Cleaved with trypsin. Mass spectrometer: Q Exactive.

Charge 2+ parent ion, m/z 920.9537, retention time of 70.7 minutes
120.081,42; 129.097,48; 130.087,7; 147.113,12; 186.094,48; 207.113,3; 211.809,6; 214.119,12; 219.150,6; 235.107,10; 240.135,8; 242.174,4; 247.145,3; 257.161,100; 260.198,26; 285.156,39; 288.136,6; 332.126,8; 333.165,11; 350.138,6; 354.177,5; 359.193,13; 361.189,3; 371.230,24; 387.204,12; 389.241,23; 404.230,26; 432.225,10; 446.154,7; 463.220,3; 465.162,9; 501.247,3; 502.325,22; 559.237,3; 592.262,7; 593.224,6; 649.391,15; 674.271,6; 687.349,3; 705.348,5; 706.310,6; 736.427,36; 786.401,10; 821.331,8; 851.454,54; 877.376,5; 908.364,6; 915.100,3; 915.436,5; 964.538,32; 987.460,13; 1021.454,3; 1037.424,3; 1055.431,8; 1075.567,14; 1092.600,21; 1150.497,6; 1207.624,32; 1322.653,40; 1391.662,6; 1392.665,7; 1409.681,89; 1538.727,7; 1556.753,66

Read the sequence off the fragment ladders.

Precursor (2+) at m/z 920.9537: neutral mass 1839.893 Da.

Start at 19.018 (water plus a proton) and follow the y series from the C-terminus:
y1 147.113: +128.095 = K
y2 260.198: +113.085 = L/I
y3 389.241: +129.043 = E
y4 502.325: +113.084 = L/I
y5 649.391: +147.066 = F
y6 736.427: +87.036 = S
y7 851.454: +115.027 = D
y8 964.538: +113.084 = L/I
y9 1092.600: +128.062 = Q
y10 1207.624: +115.024 = D
y11 1322.653: +115.029 = D
y12 1409.681: +87.028 = S
y13 1556.753: +147.072 = F
The last y ion falls 284.15 short of MH+, which corresponds to possibly F + H, or Q + R

b series, N-terminal residue first, counted from a proton (1.007):
b? 285.156: +284.149 = possibly Q + R
b? 432.225: +147.069 = F
b? 877.376: +445.151 = an unresolved gap

That gives <gap 284.149>FSDDQLDSFLELK; these steps do not settle the rest. Any L could be I.

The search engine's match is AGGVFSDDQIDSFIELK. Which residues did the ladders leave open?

284.149 Da is AGGV, whose residues add up to 284.148.
Peptide mass: 1839.889 Da (calculated).

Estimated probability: 99%
Assignments:
ion	m/z
y_1	147.113
y_2	260.198
y_3	389.241
y_4	502.325
y_5	649.391
y_6	736.427
y_7	851.454
y_8	964.538
y_9	1092.600
y_10	1207.624
y_11	1322.653
y_12	1409.681
y_12(2+)	705.348
y_13	1556.753
b_4	285.156
b_5	432.225
b_9	877.376
y_1-NH3	130.087
y_3-H2O	371.230
y_9-NH3	1075.567
y_12-H2O	1391.662
y_12-NH3	1392.665
b_6-H2O	501.247
a_4	257.161
a_5	404.230
int. FS-CO	207.113
int. GGV	214.119
int. VF-CO	219.150
int. FS	235.107
int. VF	247.145
int. FSD-H2O	332.126
int. FSD	350.138
int. GGVF	361.189
int. SDDQ	446.154
int. IDSF	463.220
int. FSDD	465.162
Imm-F	120.081